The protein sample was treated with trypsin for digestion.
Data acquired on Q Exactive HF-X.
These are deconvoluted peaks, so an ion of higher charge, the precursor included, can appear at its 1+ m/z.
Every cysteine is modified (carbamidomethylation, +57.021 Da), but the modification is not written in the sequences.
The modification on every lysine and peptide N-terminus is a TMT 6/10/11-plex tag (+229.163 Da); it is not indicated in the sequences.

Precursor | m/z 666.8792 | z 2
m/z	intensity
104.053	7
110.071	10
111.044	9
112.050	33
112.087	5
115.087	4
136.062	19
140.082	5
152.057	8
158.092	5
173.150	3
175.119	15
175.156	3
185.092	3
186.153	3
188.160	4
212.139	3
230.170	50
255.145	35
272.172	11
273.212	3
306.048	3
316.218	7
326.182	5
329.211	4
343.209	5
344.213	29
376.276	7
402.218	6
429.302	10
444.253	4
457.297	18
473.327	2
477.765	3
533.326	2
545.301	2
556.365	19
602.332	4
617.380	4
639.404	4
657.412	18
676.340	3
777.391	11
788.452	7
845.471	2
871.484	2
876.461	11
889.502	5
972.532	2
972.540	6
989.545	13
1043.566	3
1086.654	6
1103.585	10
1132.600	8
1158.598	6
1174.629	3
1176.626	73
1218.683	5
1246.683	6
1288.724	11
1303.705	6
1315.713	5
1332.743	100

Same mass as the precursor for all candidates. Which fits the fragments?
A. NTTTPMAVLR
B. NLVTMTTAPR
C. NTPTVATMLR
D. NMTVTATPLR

B

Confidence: 0.99
Annotation:
104.053 imm M
112.087 imm R-17
158.092 y1-17
175.119 y1
230.170 intact tag
255.145 y2-17
272.172 y2
316.218 a1
326.182 y3-17
343.209 y3
344.213 b1
429.302 a2
444.253 y4
457.297 b2
545.301 y5
556.365 b3
639.404 b4-18
657.412 b4
676.340 y6
777.391 y7
788.452 b5
871.484 b6-18
876.461 y8
889.502 b6
972.540 b7-18
989.545 y9
1043.566 b8-18
1332.743 prec